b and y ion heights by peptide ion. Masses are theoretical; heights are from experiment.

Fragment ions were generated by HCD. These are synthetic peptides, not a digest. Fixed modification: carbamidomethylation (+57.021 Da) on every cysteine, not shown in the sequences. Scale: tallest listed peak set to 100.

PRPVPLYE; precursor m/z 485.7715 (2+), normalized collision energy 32
148.060 26 y1
225.645 3 b4++
254.161 13 b2
274.171 18 b5++
311.124 36 y2
330.713 3 b6++
450.282 41 b4
521.261 5 y4
547.335 3 b5
660.419 100 b6
823.482 13 b7

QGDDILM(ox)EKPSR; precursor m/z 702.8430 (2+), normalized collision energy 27
175.119 8 y1
359.204 100 y3
416.141 15 b4
438.734 15 y7++
487.299 38 y4
495.276 31 y8++
529.225 15 b5
552.790 15 y9++
610.303 8 y10++
616.341 23 y5
638.814 15 y11++
763.377 31 y6
876.461 54 y7
989.545 15 y8
1046.482 8 b9
1104.572 8 y9

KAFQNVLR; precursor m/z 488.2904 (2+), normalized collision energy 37
175.119 26 y1
200.139 6 b2
288.203 6 y2
347.208 2 b3
387.271 6 y3
501.314 22 y4
589.309 1 b5
629.373 30 y5
688.378 2 b6
776.441 80 y6
847.478 100 y7

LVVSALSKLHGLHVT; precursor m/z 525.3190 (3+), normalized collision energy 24
120.066 1 y1
213.160 30 b2
219.134 2 y2
312.228 4 b3
356.193 2 y3
496.288 3 y9++
524.829 2 b10++
526.298 2 y5
552.830 7 y10++
553.340 3 b11++
588.348 8 y11++
631.864 35 y12++
663.357 2 y6
678.411 11 b13++
681.399 100 y13++
727.946 1 b14++
730.933 7 y14++

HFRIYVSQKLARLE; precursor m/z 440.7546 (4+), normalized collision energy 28
148.060 8 y1
221.121 1 b3++
285.135 2 b2
301.187 14 y5++
359.195 9 b5++
365.235 6 y6++
387.217 2 b9+++
408.729 24 b6++
417.246 11 y3
424.912 30 b10+++
440.594 13 y11+++
448.591 2 b11+++
452.245 38 b7++
472.780 6 y8++
488.283 100 y4
492.628 2 y12+++
500.625 3 b12+++
516.275 23 b8++
522.314 4 y9++
538.319 2 b13+++
541.651 24 y13+++
580.322 16 b9++
601.367 75 y5
603.846 20 y10++
717.383 4 b5
729.462 8 y6
816.452 8 b6
903.484 4 b7
1031.542 5 b8

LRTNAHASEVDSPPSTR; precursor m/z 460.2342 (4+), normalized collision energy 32
175.119 6 y1
230.629 3 y4++
279.156 16 y5++
347.193 8 b6++
363.199 6 y3
382.712 7 b7++
426.228 8 b8++
460.251 100 y4
490.749 28 b9++
540.283 10 b10++
555.273 1 b16+++
556.320 4 b5
557.304 12 y5
597.797 27 b11++
641.313 10 b12++
641.805 6 y12++
644.336 4 y6
693.379 5 b6
759.363 2 y7
764.416 3 b7
980.491 1 b9

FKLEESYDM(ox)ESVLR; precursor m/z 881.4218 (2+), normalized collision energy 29
175.119 38 y1
276.171 100 b2
288.203 13 y2
387.271 6 y3
389.255 51 b3
474.303 21 y4
518.297 19 b4
603.346 10 y5
647.340 17 b5
734.372 8 b6
743.840 4 y12++
750.381 32 y6
807.888 41 y13++
865.408 27 y7
897.435 6 b7
1012.462 11 b8
1028.472 30 y8
1115.504 65 y9
1244.546 56 y10
1288.540 2 b10
1373.589 66 y11
1474.641 2 b12
1486.673 83 y12
1587.725 2 b13

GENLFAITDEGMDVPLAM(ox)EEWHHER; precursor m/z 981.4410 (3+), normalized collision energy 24
175.119 6 y1
301.114 25 b3
414.198 12 b4
561.267 12 b5
632.304 12 b6
725.830 6 y11++
745.388 12 b7
926.909 19 y15++
991.430 19 y16++
1048.944 19 y17++
1099.468 100 y18++
1156.010 62 y19++
1191.528 75 y20++
1265.062 44 y21++

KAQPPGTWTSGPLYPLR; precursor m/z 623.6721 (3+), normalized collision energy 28
175.119 9 y1
200.139 2 b2
328.198 33 b3
379.732 75 y6++
385.256 55 y3
408.242 19 y7++
433.730 2 b8++
451.758 4 y8++
484.253 15 b9++
502.282 1 y9++
548.319 62 y4
556.280 6 b11++
579.325 6 b6
604.807 2 b12++
661.403 24 y5
680.373 34 b7
722.883 2 y13++
742.880 4 b14++
758.456 100 y6
771.409 31 y14++
815.477 66 y7
866.452 27 b8
902.509 78 y8
967.500 16 b9
1003.557 28 y9
1054.532 10 b10
1111.553 16 b11

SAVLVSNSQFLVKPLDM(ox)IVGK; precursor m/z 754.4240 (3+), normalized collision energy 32
147.113 7 y1
159.076 38 b2
204.134 21 y2
258.145 100 b3
303.203 16 y3
371.229 39 b4
416.287 2 y4
444.747 2 y8++
470.297 7 b5
508.794 3 y9++
557.329 1 b6
563.322 11 y5
614.870 1 y11++
678.349 4 y6
688.405 4 y12++
752.434 2 y13++
795.950 9 y14++
852.971 13 y15++
888.486 36 y8
896.487 65 y16++
946.021 47 y17++
1002.564 23 y18++
1016.581 22 y9
1052.098 3 y19++
1115.649 11 y10
1228.733 8 y11
1375.802 6 y12

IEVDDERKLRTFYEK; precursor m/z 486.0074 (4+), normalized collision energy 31
243.134 34 b2
414.244 2 y9+++
457.258 17 y10+++
495.600 19 y11+++
533.942 38 y12+++
566.965 100 y13+++
598.972 3 b14+++
609.979 47 y14+++
620.862 21 y9++
685.383 19 y10++
742.896 28 y11++
800.410 78 y12++
843.436 2 y6
849.944 3 y13++

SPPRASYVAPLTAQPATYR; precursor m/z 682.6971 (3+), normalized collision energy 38
175.119 13 y1
185.092 4 b2
304.164 6 y5++
338.182 6 y2
380.193 5 b7++
429.727 6 b8++
438.246 4 b4
439.230 6 y3
465.246 4 b9++
509.283 2 b5
510.267 8 y4
513.772 3 b10++
596.315 5 b6
607.320 100 y5
644.356 2 y12++
735.378 22 y6
759.378 33 b7
806.416 33 y7
858.447 34 b8
907.463 52 y8
929.484 76 b9
931.500 7 y17++
1020.547 14 y9
1117.600 27 y10
1139.621 5 b11
1188.637 3 y11

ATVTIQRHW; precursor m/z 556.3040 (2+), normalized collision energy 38
173.092 32 b2
205.097 19 y1
342.156 18 y2
370.204 7 y5++
420.727 14 y6++
498.257 15 y3
626.316 52 y4
739.400 33 y5
840.448 100 y6
939.516 33 y7

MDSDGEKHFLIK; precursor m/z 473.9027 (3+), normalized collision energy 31
147.113 35 y1
247.075 17 b2
260.197 25 y2
329.208 6 y5++
334.107 1 b3
373.281 10 y3
393.255 3 y6++
449.134 1 b4
486.287 29 y8++
520.349 12 y4
524.214 1 b9++
543.801 14 y9++
580.756 2 b10++
587.317 53 y10++
637.298 1 b11++
644.830 100 y11++
657.408 20 y5
785.503 8 y6
971.567 5 y8
1086.594 4 y9